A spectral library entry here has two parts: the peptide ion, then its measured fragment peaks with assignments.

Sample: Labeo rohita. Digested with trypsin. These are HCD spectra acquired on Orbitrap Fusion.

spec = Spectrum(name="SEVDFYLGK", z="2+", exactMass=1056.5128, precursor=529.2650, peakList=[
    (102.054, 3, "E immonium"),
    (110.070, 8),
    (120.079, 51, "F immonium"),
    (126.054, 18),
    (129.101, 11, "y1-H2O"),
    (130.085, 5, "y1-NH3"),
    (136.074, 13, "Y immonium"),
    (144.064, 4),
    (147.111, 10, "y1"),
    (154.048, 20),
    (171.075, 24),
    (173.127, 4),
    (173.466, 10),
    (173.484, 4),
    (175.117, 4),
    (183.111, 6),
    (186.122, 4, "y2-H2O"),
    (189.085, 100, "a2"),
    (189.105, 4),
    (200.138, 6),
    (201.121, 9),
    (204.132, 36, "y2"),
    (209.138, 10),
    (213.086, 4),
    (215.100, 5, "int(VD)"),
    (217.080, 97, "b2"),
    (235.105, 4, "int(DF-CO)"),
    (237.132, 13),
    (249.157, 3),
    (263.100, 8, "int(DF)"),
    (282.106, 4),
    (283.142, 4, "int(FY-CO)"),
    (311.136, 6, "int(FY)"),
    (316.147, 4, "b3"),
    (316.655, 13),
    (317.216, 33, "y3"),
    (318.190, 7),
    (320.122, 3),
    (336.201, 12),
    (362.168, 17, "int(VDF)"),
    (373.114, 18),
    (407.237, 9),
    (420.224, 8),
    (426.163, 16, "int(DFY)"),
    (458.205, 3),
    (473.201, 3),
    (480.278, 21, "y4"),
    (486.195, 6),
    (497.237, 8),
    (521.279, 29),
    (525.231, 8, "int(VDFY)"),
    (535.250, 8),
    (539.249, 6, "int(DFYL)"),
    (627.345, 23, "y5"),
    (632.302, 39),
    (667.336, 4),
    (742.371, 55, "y6"),
    (745.384, 5),
    (830.384, 4),
    (840.393, 16),
    (841.434, 66, "y7"),
    (860.410, 3),
    (952.466, 4, "y8-H2O"),
    (970.479, 3, "y8")
])
P(correct): 0.99

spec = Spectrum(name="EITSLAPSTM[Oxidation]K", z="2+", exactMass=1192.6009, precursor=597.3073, peakList=[
    (102.054, 8, "a1"),
    (110.070, 10),
    (120.080, 40),
    (129.065, 7),
    (129.101, 36, "y1-H2O"),
    (130.085, 9, "y1-NH3"),
    (136.074, 17),
    (143.117, 7),
    (147.111, 16, "y1"),
    (159.112, 10),
    (169.132, 20),
    (171.075, 7, "int(TS-H2O)"),
    (171.111, 6),
    (173.091, 5),
    (173.469, 50),
    (173.486, 7),
    (175.117, 8),
    (183.110, 6, "int(SL-H2O)"),
    (185.127, 5, "int(LA)"),
    (187.106, 10),
    (187.142, 31),
    (189.085, 9, "int(TS)"),
    (197.127, 33),
    (201.121, 8, "int(SL)"),
    (215.115, 9),
    (215.137, 100, "a2"),
    (221.081, 5),
    (225.122, 15, "b2-H2O"),
    (242.184, 10),
    (243.132, 26, "b2"),
    (270.182, 5),
    (284.158, 13),
    (286.137, 6, "int(PST)"),
    (294.147, 10, "y2"),
    (301.059, 5),
    (326.168, 17, "b3-H2O"),
    (341.218, 5),
    (344.179, 7, "b3"),
    (357.064, 10),
    (377.179, 18, "y3-H2O"),
    (395.190, 27, "y3"),
    (413.200, 17, "b4-H2O"),
    (482.225, 6, "y4"),
    (485.340, 6),
    (508.271, 9),
    (515.277, 29, "y5-CH4SO"),
    (526.284, 7, "b5-H2O"),
    (561.276, 6),
    (579.277, 86, "y5"),
    (586.314, 23, "y6-CH4SO"),
    (632.309, 6, "y6-H2O"),
    (650.312, 52, "y6"),
    (667.319, 5),
    (699.391, 14),
    (763.397, 20, "y7"),
    (786.429, 11, "y8-CH4SO"),
    (850.427, 22, "y8"),
    (882.419, 7),
    (883.416, 10),
    (886.471, 7),
    (887.474, 25, "y9-CH4SO"),
    (890.424, 7),
    (951.469, 37, "y9"),
    (995.495, 10)
])
P(correct): 0.99

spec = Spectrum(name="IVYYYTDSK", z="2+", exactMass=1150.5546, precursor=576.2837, peakList=[
    (105.065, 9),
    (110.070, 7),
    (120.080, 22),
    (127.086, 12),
    (129.065, 10),
    (129.101, 37, "y1-H2O"),
    (130.064, 6),
    (130.085, 13, "y1-NH3"),
    (136.075, 44, "Y immonium"),
    (141.101, 9),
    (143.117, 8),
    (147.112, 27, "y1"),
    (159.091, 9),
    (169.096, 6),
    (173.091, 6),
    (173.473, 82),
    (175.117, 12),
    (181.059, 8),
    (185.164, 100, "a2"),
    (186.123, 31),
    (201.122, 9),
    (213.159, 35, "b2"),
    (215.138, 6),
    (216.097, 15),
    (230.113, 6),
    (234.144, 20, "y2"),
    (235.107, 20),
    (246.126, 20),
    (258.143, 8),
    (272.069, 10),
    (274.120, 8),
    (274.186, 49),
    (282.107, 7),
    (299.137, 21),
    (327.132, 16),
    (329.191, 10),
    (347.190, 6),
    (349.170, 15, "y3"),
    (355.069, 22),
    (376.222, 7, "b3"),
    (450.217, 19, "y4"),
    (476.256, 7),
    (563.293, 13),
    (613.283, 31, "y5"),
    (617.362, 6),
    (638.347, 6),
    (650.324, 29),
    (695.334, 8),
    (695.825, 10),
    (735.396, 7),
    (776.343, 27, "y6"),
    (778.374, 9),
    (806.391, 7),
    (836.446, 7),
    (864.373, 6),
    (876.437, 10),
    (877.431, 11),
    (879.421, 7),
    (936.469, 6),
    (937.479, 17),
    (938.480, 18),
    (939.408, 73, "y7"),
    (965.431, 9),
    (1038.477, 14, "y8")
])
P(correct): 0.99